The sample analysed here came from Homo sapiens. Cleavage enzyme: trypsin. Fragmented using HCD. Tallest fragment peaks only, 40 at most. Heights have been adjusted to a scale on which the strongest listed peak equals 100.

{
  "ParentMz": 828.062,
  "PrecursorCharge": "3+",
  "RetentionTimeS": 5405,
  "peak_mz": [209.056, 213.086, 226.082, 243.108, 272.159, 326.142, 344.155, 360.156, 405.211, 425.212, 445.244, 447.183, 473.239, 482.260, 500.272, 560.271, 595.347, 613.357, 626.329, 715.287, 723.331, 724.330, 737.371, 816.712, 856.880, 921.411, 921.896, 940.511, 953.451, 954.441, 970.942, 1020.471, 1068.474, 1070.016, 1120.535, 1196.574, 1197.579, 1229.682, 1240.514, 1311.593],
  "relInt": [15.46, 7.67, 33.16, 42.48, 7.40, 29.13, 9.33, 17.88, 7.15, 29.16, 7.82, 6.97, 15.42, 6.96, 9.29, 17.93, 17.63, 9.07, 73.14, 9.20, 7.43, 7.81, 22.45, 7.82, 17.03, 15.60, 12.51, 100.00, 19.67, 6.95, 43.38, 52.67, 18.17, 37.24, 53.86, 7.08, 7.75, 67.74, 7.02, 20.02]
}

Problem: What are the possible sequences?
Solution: {"NQTVVVEYTHDKDTDMFQVGR": "99%"}

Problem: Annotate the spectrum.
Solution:
737.371  y6
953.451  y8
1068.474  y9
1196.574  y10
1311.593  y11
856.880  y14^2+
921.411  y15^2+
970.942  y16^2+
1020.471  y17^2+
1070.016  y18^2+
1120.535  y19^2+
243.108  b2
344.155  b3
226.082  b2-NH3
326.142  b3-H2O
425.212  b4-H2O
1197.579  y10 iso1

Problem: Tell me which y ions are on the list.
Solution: y6, y8, y9, y10, y11, y14, y15, y16, y17, y18 and y19.

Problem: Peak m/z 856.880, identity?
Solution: m/z 856.880 is y14^2+: the last 14 residues (YTHDKDTDMFQVGR), charge 2+.